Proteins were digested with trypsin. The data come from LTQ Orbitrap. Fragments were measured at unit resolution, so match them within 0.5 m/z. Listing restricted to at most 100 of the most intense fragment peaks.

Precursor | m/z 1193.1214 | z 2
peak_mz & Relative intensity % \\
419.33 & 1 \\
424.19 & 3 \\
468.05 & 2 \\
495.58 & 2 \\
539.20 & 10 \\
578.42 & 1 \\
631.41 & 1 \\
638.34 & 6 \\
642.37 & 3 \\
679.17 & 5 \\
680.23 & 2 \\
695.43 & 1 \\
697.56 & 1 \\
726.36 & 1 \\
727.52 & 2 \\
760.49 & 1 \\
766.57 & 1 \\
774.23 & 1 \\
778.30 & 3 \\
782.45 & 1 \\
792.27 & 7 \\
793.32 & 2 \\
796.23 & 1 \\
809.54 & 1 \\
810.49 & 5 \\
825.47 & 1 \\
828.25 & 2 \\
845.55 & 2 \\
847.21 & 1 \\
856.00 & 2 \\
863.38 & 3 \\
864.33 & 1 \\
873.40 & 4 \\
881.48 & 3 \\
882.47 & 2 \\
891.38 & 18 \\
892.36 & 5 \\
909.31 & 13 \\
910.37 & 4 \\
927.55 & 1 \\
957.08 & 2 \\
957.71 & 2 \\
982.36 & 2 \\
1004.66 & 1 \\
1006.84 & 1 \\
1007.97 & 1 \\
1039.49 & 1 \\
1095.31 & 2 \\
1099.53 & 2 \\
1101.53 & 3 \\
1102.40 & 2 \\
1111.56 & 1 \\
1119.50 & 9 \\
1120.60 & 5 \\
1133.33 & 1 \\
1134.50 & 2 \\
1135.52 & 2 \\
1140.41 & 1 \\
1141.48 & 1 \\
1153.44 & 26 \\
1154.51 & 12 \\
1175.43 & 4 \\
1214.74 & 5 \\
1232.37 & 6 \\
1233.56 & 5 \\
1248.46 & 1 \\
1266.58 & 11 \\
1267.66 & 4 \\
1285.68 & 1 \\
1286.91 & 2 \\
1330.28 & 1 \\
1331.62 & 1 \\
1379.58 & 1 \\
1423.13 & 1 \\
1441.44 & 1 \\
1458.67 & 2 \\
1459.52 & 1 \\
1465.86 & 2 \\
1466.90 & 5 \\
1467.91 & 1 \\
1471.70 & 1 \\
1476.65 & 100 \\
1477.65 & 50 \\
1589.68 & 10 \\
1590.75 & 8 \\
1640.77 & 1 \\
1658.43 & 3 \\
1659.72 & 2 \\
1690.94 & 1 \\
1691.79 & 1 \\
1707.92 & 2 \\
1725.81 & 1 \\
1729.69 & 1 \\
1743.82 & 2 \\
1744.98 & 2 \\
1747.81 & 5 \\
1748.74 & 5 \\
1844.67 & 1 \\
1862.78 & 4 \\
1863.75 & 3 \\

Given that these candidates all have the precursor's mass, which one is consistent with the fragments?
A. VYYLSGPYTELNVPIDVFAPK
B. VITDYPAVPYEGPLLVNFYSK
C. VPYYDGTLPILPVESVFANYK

Choose C, VPYYDGTLPILPVESVFANYK.

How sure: high
Fragment matches: 424.19 y3, 642.37 y5, 828.25 y7, 1153.44 y10, 1266.58 y11, 1476.65 y13, 1589.68 y14, 1747.81 y16, 638.34 b5, 909.31 b8, 1119.50 b10, 1135.52 y10-H2O, 778.30 b7-H2O, 891.38 b8-H2O, 1101.53 b10-H2O, 892.36 b8-H2O isotope, 910.37 b8 isotope, 1102.40 b10-H2O isotope, 1120.60 b10 isotope, 1154.51 y10 isotope, 1267.66 y11 isotope, 1477.65 y13 isotope, 1590.75 y14 isotope, 1748.74 y16 isotope